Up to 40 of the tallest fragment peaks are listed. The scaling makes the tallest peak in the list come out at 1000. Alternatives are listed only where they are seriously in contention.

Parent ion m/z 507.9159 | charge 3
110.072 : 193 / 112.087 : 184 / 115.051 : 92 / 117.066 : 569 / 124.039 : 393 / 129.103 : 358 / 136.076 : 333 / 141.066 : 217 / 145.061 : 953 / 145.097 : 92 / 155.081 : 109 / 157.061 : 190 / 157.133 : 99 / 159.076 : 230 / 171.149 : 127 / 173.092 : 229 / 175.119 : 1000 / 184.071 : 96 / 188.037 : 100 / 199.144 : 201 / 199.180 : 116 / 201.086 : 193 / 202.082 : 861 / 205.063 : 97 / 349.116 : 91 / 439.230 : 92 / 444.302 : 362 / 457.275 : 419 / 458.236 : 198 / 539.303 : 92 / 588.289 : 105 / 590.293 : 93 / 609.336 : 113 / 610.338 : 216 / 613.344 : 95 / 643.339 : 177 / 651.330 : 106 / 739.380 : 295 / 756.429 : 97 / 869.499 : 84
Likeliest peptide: SGGM[Oxidation]TAEEIADLRR (90%)
Modified residues: oxidation on M4
Calculated monoisotopic mass: 1520.7253 Da
Explained intensity: 52%
Observed mass: 1520.726 Da
Annotation:
175.119	y1
444.302	y3
145.061	b2
202.082	b3
349.116	b4
613.344	y5-NH3
184.071	b3-H2O
117.066	a2
115.051	internal GG
145.097	internal TA-CO
155.081	internal TA-H2O
173.092	internal TA
201.086	internal AE
205.063	internal GM[Oxidation]
112.087	Imm-R-NH3
Looks chimeric with: TKNNPVLIGEPGVGK, charge 3, m/z 508.29; its peaks: y5 457.275, b4 458.236, y7 643.339, y8 756.429

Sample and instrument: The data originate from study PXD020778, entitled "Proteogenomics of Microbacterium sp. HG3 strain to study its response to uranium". The sample was sourced from Microbacterium sp. Sample details: strain: HG3. The enzyme used for digestion was trypsin. Source instrument: Q Exactive HF.